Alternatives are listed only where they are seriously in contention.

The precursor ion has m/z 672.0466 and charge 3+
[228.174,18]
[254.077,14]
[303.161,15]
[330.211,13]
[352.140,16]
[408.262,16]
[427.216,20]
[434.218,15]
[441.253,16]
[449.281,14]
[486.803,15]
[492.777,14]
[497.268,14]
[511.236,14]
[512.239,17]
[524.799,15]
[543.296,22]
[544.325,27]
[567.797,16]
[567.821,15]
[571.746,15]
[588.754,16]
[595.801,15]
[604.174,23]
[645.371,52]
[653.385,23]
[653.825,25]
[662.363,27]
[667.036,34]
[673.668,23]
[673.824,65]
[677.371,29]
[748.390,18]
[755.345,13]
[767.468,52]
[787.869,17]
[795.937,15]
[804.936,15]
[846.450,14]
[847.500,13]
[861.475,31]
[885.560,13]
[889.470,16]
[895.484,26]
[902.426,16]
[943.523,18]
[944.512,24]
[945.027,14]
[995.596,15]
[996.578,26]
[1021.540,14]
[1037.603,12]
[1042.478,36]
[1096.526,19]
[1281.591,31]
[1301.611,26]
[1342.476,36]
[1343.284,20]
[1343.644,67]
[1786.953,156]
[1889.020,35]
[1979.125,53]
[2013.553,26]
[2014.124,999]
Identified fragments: 228.174 b2 | 544.325 y4 | 567.797 y10^2 | 645.371 y5 | 767.468 b6 | 795.937 b14-NH3^2 | 943.523 y16^2 | 995.596 b8 | 1786.953 y15 | 2014.124 parent
Best match: KVPDK[+86.0368]LLDSSTVTHLFK
Estimated probability: 35%
Other possibilities: n/a
Precursor neutral mass: 2013.118 Da

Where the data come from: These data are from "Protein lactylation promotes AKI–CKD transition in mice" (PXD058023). Sample origin: Mus musculus. Digestion was done with trypsin. For these measurements the instrument was timsTOF Pro. Note that fragments of known charge are reported as if singly charged.